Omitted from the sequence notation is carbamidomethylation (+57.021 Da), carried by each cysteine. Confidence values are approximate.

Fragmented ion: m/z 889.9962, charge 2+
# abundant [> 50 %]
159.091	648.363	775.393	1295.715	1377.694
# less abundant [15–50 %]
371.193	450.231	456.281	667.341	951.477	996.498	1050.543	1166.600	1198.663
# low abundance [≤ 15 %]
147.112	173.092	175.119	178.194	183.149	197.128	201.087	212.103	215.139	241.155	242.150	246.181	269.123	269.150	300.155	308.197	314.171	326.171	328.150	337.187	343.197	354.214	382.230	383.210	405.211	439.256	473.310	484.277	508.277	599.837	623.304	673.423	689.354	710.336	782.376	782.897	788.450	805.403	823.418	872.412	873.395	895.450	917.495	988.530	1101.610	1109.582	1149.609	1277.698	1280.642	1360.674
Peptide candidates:
1. AELGLPPLAEDSIQVVK - confident
PTMs: none; Monoisotopic mass: 1777.9826 Da; Bond coverage: 13 of 16; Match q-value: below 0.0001; Protein: Striatin-interacting protein 2 (STRIP2, Q9ULQ0); Organism: Homo sapiens; Precursor neutral mass: 1777.978 Da; Stretches of unproven order: A1-E2, S12-I13, Q14-V15
Assigned peaks: 147.112 y1 | 173.092 a2 | 201.087 b2 | 246.181 y2 | 300.155 internal ELG | 308.197 internal LPP | 314.171 b3 | 343.197 a4 | 371.193 b4 | 456.281 y4-17 | 473.310 y4 | 484.277 b5 | 508.277 internal PPLAE | 599.837 y11^2 | 623.304 internal PPLAED | 648.363 y12^2 | 673.423 y6 | 788.450 y7 | 917.495 y8 | 988.530 y9 | 1101.610 y10 | 1198.663 y11 | 1277.698 y12-18 | 1295.715 y12
Probably mixed in: ITWPNGLTLDYVTER (2+), giving 175.119 y1 | 215.139 b2 | 405.211 y3 | 667.341 y5 | 895.450 y7 | 996.498 y8 | 1109.582 y9 | 1166.600 y10 | 1280.642 y11 | 1377.694 y12

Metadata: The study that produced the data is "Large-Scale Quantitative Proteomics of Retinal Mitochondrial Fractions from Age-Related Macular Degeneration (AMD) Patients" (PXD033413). Taxonomy: Homo sapiens. Sample conditions: material: retinal pigment epithelium, organelle-enriched fraction; clinical group: early AMD (Minnesota Grading System stage 2). Enzyme used for proteolysis: trypsin. Which instrument? Orbitrap Fusion Lumos.